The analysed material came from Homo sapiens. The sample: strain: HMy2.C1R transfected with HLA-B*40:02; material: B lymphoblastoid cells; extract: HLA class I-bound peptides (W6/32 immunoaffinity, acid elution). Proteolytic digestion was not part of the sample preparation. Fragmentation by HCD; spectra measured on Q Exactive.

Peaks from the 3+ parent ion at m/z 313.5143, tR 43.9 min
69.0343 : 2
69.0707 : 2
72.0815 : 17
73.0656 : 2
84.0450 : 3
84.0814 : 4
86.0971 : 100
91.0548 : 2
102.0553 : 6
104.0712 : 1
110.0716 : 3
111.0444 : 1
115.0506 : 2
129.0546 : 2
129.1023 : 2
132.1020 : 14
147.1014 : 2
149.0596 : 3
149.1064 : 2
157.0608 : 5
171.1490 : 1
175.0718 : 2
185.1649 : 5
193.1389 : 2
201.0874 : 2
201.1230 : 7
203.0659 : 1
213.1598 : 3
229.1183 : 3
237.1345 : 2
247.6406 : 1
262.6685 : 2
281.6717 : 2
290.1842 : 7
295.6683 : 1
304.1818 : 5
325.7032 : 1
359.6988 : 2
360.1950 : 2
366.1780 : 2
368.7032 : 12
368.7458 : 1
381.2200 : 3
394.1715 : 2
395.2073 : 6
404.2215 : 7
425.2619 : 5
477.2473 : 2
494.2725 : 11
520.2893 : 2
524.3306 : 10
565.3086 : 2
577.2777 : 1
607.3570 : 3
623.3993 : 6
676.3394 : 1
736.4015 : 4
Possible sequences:
1. KEHVIEAL - 99%
Modifications: none
Calculated mass: 937.5233 Da
Precursor mass error: -2.4 ppm
Explained intensity: 71%
Cleavages seen: 5 of 7
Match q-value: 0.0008
Neutral mass: 937.521 Da
Peaks accounted for: 132.1020 is y1, 395.2073 is b3, 494.2725 is b4, 247.6406 is b4^2, 607.3570 is b5, 304.1818 is b5^2, 736.4015 is b6, 368.7032 is b6^2, 404.2215 is b7^2, 477.2473 is b4-NH3, 295.6683 is b5-NH3^2, 359.6988 is b6-H2O^2, 185.1649 is VI-CO internal, 201.0874 is EA internal, 213.1598 is VI internal, 237.1345 is HV internal, 366.1780 is EHV internal, 72.0815 is imm V, 84.0450 is imm E-H2O, 84.0814 is imm K-NH3, 86.0971 is imm L/I, 102.0553 is imm E, 110.0716 is imm H